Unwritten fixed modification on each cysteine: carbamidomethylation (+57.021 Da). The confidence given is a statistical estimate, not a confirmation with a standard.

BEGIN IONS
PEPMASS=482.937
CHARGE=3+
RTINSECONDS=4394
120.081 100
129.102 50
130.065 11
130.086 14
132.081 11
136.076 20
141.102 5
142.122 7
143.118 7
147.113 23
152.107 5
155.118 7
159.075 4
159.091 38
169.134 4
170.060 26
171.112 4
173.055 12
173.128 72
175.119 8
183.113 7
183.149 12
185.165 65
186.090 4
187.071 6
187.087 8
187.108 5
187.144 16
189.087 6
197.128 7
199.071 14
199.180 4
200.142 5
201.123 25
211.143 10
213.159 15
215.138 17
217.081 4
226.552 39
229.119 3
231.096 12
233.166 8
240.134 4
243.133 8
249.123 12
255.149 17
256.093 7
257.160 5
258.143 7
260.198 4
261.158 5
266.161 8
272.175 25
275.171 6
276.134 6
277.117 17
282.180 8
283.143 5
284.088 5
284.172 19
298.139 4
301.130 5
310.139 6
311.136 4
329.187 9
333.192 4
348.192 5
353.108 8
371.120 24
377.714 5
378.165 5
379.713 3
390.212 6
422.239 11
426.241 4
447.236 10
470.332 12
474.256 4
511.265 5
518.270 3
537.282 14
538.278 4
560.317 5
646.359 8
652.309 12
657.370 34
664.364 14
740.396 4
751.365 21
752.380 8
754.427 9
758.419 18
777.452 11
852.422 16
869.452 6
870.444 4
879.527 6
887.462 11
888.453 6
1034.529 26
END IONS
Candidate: LVSIFETPLYHK
Est. probability: 99%
Modifications: none | Elemental formula: C70H107N15O18 | Calculated monoisotopic mass: 1445.7919 Da | Intensity explained: 36% | Organism: Fervidobacterium pennivorans | Precursor neutral mass: 1445.789 Da
Interpreted peaks: y1+ at 147.113, y2+ at 284.172, y3+ at 447.236, y4+ at 560.317, y5+ at 657.370, y5++ at 329.187, y6+ at 758.419, y6++ at 379.713, y7+ at 887.462, y8+ at 1034.529, b2+ at 213.159, y1-H2O+ at 129.102, y1-NH3+ at 130.086, y2-H2O+ at 266.161, y7-H2O+ at 869.452, b3-H2O+ at 282.180, a2+ at 185.165, internal SIF at 348.192, internal FET at 378.165, internal PLYH at 511.265, immonium F at 120.081, immonium Y at 136.076

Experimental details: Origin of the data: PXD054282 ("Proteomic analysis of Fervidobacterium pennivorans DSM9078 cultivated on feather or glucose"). The specimen is from Fervidobacterium pennivorans DSM 9078. Sample conditions: strain: DSM 9078; genome: CP003260. The peptides come from proteins digested with trypsin. The spectra were recorded on Orbitrap Exploris 480.